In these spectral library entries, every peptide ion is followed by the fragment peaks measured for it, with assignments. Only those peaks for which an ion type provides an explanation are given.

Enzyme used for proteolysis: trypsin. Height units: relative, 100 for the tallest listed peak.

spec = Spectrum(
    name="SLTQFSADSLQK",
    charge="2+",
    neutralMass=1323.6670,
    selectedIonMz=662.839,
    peaks=[(120.079,10,"F immonium"),(129.102,100,"y1-H2O"),(201.122,22,"b2"),(258.145,6,"y2-NH3"),(275.169,6,"y2"),(302.171,4,"b3"),(412.220,3,"b4-H2O"),(475.283,8,"y4"),(590.319,10,"y5"),(748.384,34,"y7"),(877.440,5,"y8-H2O"),(895.452,50,"y8"),(1005.502,6,"y9-H2O"),(1006.488,10,"y9-NH3"),(1023.512,8,"y9"),(1124.559,12,"y10")]
)
P(correct): 99%

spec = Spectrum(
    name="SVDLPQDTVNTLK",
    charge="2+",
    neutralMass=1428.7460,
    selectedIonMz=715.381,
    peaks=[(129.102,20,"y1-H2O"),(159.113,31,"a2"),(187.108,22,"b2"),(201.122,9,"int TV"),(226.120,5,"int PQ"),(260.197,2,"y2"),(302.135,61,"b3"),(341.145,4,"int PQD"),(361.246,1,"y3"),(387.224,3,"a4"),(415.219,2,"b4"),(442.195,2,"int PQDT"),(475.288,6,"y4"),(541.261,2,"int PQDTV"),(574.358,2,"y5"),(655.301,3,"int PQDTVN"),(675.409,6,"y6"),(790.430,11,"y7"),(901.466,4,"y8-NH3"),(918.489,8,"y8"),(998.521,5,"y9-NH3"),(1015.542,100,"y9"),(1128.628,4,"y10"),(1243.654,9,"y11")]
)
P(correct): 99%

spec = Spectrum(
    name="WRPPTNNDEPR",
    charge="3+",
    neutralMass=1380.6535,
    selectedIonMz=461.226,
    peaks=[(102.055,50,"E immonium"),(159.092,59,"W immonium"),(175.119,48,"y1"),(272.172,100,"y2"),(311.163,8,"b5-NH3²⁺"),(326.162,38,"b2-NH3"),(343.187,33,"b2"),(383.203,15,"y3-H2O"),(401.218,26,"y3"),(423.217,14,"b3-NH3"),(516.239,31,"y4"),(598.295,25,"y10²⁺"),(620.327,16,"b5-H2O"),(630.281,27,"y5"),(744.323,29,"y6"),(1039.492,14,"y9"),(1178.569,38,"y10-NH3")]
)
P(correct): 99%

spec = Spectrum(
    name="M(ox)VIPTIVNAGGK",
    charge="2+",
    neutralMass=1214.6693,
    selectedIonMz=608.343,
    peaks=[(129.102,35,"y1-H2O"),(187.108,1,"y2-NH3"),(219.116,41,"a2"),(244.132,2,"y3-NH3"),(247.111,40,"b2"),(294.183,3,"int IPT-H2O"),(296.195,11,"b3-CH4SO"),(312.192,4,"int IPT"),(332.197,6,"y4"),(342.182,2,"b3-H2O"),(360.195,34,"b3"),(411.260,3,"int VIPT"),(446.237,11,"y5"),(545.306,9,"y6"),(658.387,6,"y7"),(759.435,7,"y8"),(838.469,7,"y9-H2O"),(856.489,100,"y9"),(969.577,13,"y10")]
)
P(correct): 99%

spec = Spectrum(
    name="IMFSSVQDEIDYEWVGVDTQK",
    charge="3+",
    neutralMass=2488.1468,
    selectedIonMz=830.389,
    peaks=[(102.055,7,"E immonium"),(120.081,7,"F immonium"),(136.075,42,"Y immonium"),(159.091,66,"W immonium"),(187.107,4,"int SV"),(235.108,2,"int FS"),(251.101,7,"int DY-CO"),(265.118,2,"int YE-CO"),(272.125,2,"int GVD"),(275.173,5,"y2"),(279.095,5,"int DY"),(293.113,6,"int YE"),(376.220,13,"y3"),(392.199,3,"b3"),(408.140,4,"int DYE"),(486.222,3,"int QDEI"),(491.247,19,"y4"),(566.262,3,"b5"),(590.318,8,"y5"),(629.321,8,"y6-H2O"),(647.335,100,"y6"),(665.329,8,"b6"),(728.384,5,"y7-H2O"),(746.404,45,"y7"),(908.420,7,"b8"),(915.465,4,"y8-NH3"),(932.484,39,"y8"),(1019.451,7,"b9-H2O"),(1037.455,13,"b9"),(1043.516,5,"y9-H2O"),(1061.529,15,"y9"),(1132.522,4,"b10-H2O"),(1150.545,5,"b10"),(1224.587,7,"y10"),(1265.574,15,"b11"),(1339.613,11,"y11")]
)
P(correct): 99%